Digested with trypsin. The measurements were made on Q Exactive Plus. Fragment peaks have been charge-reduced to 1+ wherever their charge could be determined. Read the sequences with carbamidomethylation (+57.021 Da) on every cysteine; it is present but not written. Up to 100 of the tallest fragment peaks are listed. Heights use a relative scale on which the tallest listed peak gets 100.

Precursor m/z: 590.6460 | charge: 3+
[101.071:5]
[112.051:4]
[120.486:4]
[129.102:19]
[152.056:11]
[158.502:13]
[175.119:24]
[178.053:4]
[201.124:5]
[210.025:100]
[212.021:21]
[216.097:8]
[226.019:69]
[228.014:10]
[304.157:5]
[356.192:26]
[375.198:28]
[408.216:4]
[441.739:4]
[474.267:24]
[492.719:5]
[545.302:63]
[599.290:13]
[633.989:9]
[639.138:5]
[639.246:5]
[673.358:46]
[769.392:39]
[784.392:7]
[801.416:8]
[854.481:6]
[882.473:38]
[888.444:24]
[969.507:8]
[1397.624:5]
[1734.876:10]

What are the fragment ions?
{"y1 +R": 175.119, "y2 +E": 304.157, "y3 +A": 375.198, "y4 +V": 474.267, "y5 +A": 545.302, "y6 +Q": 673.358, "y7 +Q": 801.416, "y8 +S": 888.444, "b5": 599.290, "b7 +LG": 769.392, "b8 +L": 882.473, "b8^2": 441.739, "b9 +S": 969.507, "y7-NH3": 784.392, "a8": 854.481, "internal LS": 201.124, "internal SQ": 216.097, "imm(Q)": 101.071}

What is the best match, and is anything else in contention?
NAREQLGLSQQAVAER
Est. probability: 99%